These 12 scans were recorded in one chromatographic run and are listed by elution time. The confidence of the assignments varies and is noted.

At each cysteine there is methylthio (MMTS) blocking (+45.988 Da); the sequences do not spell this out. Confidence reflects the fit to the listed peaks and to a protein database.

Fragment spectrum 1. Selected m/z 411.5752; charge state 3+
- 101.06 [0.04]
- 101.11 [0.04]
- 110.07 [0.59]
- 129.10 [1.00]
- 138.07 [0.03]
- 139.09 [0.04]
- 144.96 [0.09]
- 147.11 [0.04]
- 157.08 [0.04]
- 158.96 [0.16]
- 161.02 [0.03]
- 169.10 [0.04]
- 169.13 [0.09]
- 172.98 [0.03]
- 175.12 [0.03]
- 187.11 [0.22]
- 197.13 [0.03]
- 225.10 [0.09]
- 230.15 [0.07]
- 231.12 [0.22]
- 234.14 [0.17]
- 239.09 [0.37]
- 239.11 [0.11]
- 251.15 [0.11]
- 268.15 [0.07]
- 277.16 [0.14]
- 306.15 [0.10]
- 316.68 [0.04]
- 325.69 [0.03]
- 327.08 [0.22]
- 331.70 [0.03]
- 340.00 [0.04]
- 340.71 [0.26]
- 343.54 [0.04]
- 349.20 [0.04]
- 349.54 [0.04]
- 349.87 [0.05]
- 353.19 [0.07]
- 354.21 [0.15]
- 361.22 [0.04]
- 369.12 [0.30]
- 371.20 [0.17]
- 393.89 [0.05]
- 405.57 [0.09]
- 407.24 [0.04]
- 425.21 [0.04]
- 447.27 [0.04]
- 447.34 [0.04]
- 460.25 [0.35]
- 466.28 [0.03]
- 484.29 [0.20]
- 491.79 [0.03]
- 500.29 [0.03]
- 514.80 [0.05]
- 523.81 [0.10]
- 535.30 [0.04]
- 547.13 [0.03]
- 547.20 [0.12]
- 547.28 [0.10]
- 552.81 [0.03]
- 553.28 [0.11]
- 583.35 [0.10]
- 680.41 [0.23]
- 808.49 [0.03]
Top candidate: unassigned

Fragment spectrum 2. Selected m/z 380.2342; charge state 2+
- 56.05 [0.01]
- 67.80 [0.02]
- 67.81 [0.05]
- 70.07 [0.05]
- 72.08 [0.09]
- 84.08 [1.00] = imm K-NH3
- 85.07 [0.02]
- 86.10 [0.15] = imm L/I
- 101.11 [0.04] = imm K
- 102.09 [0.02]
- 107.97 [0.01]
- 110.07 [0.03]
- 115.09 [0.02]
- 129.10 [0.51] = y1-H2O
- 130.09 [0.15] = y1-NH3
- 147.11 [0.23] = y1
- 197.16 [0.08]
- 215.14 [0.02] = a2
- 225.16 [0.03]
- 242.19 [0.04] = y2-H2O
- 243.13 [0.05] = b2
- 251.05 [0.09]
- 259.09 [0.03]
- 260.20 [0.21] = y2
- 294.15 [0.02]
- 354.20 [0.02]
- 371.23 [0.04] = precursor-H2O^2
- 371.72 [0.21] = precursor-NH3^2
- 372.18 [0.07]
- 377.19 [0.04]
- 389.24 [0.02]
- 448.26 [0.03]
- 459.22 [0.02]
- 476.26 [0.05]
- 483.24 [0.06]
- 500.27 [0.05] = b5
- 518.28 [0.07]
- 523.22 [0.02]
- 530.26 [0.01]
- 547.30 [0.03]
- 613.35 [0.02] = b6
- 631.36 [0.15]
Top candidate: ELGISIK
Conf.: 0.35
Other possibilities: LVSAELK (prob. 0.20)
More than one sequence is compatible with the scan.

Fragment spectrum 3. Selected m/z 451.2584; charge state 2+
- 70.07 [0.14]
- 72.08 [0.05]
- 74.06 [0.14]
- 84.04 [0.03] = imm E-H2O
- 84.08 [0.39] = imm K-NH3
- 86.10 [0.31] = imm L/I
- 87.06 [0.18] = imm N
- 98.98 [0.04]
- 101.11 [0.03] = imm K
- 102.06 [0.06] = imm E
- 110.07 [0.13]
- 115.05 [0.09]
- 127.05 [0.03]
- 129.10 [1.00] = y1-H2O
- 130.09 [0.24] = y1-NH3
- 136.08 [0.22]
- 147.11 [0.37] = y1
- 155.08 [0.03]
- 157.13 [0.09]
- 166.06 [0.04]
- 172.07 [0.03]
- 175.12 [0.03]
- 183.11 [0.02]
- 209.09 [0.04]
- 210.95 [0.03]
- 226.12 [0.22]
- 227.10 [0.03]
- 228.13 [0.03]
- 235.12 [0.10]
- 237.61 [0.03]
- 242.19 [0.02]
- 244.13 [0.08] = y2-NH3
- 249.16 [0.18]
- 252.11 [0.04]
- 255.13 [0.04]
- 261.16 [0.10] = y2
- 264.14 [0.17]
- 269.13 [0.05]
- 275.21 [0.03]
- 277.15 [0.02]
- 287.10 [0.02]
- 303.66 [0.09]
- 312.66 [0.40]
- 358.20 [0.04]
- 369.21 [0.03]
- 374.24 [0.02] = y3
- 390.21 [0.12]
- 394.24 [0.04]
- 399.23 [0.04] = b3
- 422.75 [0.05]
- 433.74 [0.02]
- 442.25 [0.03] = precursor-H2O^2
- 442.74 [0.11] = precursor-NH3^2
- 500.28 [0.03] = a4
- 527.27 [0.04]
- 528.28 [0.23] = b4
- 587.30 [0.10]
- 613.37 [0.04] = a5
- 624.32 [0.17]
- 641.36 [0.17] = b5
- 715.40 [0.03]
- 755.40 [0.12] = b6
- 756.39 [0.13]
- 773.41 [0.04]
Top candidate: RIEELNK
Conf.: 0.50
Other possibilities: nothing close

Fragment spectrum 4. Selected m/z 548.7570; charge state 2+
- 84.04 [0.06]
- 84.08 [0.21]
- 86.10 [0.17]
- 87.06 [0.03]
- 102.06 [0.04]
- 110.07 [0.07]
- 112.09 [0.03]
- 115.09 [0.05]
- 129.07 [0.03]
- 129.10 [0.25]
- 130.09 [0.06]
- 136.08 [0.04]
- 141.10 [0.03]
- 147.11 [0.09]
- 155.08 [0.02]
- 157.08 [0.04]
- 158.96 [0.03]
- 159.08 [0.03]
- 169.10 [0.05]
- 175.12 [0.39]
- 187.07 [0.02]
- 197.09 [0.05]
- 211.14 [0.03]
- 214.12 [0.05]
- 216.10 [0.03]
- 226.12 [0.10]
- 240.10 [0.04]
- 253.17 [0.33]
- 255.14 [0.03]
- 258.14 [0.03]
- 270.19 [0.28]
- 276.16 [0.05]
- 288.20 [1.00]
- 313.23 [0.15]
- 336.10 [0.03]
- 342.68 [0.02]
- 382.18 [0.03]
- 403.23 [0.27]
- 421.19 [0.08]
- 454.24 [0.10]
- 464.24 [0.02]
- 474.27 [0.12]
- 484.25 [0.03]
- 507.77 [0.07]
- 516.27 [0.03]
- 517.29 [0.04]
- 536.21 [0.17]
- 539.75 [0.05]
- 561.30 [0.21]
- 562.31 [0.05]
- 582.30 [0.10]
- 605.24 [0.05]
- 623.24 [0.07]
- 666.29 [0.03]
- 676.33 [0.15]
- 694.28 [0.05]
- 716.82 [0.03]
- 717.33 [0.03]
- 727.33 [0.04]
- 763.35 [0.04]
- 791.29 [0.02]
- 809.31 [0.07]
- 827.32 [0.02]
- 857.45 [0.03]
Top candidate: none found

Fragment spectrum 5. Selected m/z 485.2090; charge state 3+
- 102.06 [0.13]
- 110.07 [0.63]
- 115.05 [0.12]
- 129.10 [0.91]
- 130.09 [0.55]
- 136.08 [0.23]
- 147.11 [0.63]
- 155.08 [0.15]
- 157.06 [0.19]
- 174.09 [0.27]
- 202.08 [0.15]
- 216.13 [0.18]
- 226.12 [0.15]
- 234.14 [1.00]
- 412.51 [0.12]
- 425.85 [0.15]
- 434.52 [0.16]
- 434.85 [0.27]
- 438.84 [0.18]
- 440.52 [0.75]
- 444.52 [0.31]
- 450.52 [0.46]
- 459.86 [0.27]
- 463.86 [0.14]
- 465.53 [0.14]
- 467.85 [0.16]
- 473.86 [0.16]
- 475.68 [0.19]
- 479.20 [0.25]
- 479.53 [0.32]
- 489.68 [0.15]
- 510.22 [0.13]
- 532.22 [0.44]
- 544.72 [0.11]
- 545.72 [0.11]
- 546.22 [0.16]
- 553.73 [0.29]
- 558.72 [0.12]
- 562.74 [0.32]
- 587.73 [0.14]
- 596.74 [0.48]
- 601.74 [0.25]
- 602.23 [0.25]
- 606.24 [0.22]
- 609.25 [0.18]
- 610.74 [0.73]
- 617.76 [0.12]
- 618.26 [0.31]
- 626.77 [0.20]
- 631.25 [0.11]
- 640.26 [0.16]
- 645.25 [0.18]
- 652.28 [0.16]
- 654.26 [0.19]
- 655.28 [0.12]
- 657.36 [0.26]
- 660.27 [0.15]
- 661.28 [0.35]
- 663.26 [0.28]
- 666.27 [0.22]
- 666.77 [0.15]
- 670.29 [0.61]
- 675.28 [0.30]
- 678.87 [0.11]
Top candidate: unassigned

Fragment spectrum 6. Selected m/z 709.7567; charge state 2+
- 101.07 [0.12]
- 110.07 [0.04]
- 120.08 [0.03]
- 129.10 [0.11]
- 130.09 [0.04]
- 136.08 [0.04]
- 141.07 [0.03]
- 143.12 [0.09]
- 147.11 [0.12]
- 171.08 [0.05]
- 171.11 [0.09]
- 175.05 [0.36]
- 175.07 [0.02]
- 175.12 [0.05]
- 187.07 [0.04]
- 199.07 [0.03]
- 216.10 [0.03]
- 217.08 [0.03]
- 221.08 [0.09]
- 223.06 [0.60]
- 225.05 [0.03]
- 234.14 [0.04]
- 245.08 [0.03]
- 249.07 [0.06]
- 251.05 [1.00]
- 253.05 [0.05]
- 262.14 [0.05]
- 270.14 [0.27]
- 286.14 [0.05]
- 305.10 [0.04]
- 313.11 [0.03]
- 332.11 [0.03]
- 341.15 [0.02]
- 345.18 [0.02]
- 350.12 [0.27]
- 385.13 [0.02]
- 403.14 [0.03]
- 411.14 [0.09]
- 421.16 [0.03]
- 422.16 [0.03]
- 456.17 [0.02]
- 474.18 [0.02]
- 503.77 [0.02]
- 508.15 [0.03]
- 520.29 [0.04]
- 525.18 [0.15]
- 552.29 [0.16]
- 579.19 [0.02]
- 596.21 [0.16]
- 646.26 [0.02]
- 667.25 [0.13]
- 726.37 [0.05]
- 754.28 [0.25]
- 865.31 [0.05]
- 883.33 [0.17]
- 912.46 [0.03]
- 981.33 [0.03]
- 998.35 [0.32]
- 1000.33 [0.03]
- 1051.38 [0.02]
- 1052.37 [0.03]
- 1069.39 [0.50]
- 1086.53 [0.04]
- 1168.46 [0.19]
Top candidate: unassigned

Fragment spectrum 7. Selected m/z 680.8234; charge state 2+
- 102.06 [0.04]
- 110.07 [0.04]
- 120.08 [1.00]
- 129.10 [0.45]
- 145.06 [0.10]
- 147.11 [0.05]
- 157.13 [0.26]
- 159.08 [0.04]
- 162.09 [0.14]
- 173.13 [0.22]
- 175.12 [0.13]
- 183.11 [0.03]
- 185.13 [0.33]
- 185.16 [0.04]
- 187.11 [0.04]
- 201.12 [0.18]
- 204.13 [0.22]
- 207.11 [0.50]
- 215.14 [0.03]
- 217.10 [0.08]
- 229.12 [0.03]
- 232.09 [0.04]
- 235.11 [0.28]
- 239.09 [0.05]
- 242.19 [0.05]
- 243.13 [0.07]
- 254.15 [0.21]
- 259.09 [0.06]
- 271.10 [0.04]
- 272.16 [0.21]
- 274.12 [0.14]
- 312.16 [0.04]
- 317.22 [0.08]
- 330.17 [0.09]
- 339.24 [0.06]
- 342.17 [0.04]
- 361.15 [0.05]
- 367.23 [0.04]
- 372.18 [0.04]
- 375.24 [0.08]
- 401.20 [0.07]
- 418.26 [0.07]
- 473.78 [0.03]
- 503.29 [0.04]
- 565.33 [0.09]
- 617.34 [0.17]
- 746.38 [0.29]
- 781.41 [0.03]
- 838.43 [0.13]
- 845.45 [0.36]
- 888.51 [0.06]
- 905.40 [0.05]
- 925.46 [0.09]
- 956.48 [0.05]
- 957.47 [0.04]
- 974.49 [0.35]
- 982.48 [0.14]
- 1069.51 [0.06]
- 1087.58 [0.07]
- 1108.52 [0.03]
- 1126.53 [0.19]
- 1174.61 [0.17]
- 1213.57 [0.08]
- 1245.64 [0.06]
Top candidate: no peptide assigned

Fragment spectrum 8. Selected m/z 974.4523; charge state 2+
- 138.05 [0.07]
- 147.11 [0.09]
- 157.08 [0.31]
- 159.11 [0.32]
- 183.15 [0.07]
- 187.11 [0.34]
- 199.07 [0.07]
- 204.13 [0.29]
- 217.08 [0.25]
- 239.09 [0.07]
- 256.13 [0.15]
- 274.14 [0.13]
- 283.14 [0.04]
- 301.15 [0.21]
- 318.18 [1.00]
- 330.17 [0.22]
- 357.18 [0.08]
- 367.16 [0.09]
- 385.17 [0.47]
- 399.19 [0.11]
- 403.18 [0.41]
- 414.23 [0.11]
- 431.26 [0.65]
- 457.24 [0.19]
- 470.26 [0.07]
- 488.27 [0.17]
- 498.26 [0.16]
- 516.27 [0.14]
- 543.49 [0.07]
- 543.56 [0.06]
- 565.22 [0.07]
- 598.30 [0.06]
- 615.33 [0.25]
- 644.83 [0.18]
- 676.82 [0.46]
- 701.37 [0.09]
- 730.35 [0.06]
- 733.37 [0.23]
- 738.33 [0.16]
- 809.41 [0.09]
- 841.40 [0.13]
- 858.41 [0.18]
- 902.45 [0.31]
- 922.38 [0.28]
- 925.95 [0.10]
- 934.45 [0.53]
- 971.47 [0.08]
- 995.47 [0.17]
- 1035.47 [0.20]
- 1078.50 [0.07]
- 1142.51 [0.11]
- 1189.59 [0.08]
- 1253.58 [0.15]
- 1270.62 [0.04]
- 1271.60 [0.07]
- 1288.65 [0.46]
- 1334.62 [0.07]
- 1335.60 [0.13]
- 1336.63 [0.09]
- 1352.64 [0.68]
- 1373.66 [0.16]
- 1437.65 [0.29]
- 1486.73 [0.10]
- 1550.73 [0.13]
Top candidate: unassigned

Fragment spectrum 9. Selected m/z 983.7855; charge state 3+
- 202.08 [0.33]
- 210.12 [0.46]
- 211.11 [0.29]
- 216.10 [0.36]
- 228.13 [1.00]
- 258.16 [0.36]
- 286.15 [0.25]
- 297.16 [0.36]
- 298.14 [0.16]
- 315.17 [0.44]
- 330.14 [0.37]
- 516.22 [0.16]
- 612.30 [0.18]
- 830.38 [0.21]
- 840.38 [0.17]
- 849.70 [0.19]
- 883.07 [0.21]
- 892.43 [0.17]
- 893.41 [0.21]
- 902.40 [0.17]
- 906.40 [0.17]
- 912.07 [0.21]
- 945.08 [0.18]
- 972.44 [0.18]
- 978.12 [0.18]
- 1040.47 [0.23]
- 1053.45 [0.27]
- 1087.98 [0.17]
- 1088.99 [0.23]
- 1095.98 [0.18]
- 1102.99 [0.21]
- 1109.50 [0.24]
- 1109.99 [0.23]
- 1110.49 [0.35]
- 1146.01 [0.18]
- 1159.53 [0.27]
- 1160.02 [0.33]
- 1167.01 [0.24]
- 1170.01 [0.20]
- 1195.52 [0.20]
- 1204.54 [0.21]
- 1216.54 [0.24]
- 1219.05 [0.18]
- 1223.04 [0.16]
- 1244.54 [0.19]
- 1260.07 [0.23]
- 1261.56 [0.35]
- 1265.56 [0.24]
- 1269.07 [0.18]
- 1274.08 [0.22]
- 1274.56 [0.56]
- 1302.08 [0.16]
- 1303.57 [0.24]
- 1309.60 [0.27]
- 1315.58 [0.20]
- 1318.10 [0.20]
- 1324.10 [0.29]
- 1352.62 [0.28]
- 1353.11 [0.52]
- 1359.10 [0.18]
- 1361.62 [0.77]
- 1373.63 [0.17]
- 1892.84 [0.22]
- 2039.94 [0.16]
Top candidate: unassigned

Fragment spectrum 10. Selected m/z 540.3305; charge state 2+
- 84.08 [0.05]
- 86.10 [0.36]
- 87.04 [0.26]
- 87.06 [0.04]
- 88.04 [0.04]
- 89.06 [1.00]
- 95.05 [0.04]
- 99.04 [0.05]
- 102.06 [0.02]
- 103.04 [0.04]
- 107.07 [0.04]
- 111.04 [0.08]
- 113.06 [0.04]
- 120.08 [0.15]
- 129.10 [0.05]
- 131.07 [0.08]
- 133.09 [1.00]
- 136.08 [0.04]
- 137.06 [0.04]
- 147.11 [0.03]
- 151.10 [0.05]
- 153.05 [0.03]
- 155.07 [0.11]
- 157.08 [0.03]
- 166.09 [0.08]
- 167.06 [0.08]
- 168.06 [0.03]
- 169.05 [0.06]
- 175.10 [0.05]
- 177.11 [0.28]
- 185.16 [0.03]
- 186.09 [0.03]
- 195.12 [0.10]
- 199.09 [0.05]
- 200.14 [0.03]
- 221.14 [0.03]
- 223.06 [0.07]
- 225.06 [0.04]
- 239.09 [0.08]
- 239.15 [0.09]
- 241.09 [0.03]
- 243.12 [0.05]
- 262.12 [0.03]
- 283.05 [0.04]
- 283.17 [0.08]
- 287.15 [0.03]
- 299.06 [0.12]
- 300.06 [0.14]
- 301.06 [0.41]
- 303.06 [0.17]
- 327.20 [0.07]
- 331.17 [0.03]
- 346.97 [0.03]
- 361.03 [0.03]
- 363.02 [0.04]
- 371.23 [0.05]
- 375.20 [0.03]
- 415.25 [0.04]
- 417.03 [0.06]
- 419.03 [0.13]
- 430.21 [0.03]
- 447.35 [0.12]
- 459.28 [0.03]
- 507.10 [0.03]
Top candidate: not identified

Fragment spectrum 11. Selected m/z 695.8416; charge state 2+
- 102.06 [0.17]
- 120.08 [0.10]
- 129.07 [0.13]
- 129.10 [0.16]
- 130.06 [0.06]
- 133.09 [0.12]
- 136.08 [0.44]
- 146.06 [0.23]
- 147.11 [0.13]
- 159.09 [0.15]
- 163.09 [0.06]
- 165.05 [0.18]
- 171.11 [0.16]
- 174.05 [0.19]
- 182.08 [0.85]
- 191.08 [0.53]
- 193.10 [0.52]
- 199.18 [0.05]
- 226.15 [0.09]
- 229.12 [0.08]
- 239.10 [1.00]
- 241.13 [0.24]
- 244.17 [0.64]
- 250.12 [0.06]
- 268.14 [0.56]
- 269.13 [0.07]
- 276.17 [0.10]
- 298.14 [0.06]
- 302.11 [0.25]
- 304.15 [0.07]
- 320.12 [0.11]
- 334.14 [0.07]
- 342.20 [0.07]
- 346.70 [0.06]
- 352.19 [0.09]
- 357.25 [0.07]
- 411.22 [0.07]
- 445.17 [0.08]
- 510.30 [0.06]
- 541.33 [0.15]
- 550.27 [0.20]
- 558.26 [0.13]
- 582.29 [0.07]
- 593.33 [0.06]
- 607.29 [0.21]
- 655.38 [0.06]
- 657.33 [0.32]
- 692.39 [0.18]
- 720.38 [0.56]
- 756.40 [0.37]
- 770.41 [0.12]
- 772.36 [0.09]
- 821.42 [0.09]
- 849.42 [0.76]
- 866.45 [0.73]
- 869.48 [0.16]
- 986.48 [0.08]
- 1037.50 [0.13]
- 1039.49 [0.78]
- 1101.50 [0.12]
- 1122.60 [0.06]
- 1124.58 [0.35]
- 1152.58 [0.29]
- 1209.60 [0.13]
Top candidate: no peptide assigned
Seems to contain ions of: M[Oxidation]PAEIVVLLDSEDNPSLPK (3+, m/z 695.03): 147.11 is y1; 244.17 is y2; 357.25 is y3; 445.17 is b4; 541.33 is y5; 558.26 is b5; 655.38 is y6; 657.33 is b6; 756.40 is b7; 770.41 is y7; 869.48 is b8; 986.48 is y9; 1101.50 is y10

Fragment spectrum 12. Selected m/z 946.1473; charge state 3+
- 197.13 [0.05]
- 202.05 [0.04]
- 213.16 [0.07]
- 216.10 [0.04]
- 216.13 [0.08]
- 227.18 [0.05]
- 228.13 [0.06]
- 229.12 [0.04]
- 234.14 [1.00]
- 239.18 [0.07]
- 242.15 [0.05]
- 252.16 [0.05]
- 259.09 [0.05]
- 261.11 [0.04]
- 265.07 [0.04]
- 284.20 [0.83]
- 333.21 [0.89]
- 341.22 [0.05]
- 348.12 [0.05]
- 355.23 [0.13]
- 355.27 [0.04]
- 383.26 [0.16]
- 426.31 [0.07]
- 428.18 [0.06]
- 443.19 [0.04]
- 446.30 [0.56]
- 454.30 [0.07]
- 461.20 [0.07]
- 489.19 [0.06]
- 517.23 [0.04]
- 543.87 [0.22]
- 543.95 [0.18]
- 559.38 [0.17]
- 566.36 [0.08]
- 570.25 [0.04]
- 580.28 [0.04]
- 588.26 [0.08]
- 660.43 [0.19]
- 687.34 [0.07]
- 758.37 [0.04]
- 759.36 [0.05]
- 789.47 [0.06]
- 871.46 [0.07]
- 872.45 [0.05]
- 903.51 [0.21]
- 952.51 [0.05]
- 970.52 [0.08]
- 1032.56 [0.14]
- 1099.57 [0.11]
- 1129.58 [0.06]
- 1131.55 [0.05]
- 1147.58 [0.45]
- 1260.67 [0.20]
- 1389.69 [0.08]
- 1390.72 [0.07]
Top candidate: none found

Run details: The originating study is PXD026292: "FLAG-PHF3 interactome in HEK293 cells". The origin of the sample is Homo sapiens. Digestion was done with trypsin. Peptides were fragmented with HCD and the spectra were recorded on Q Exactive.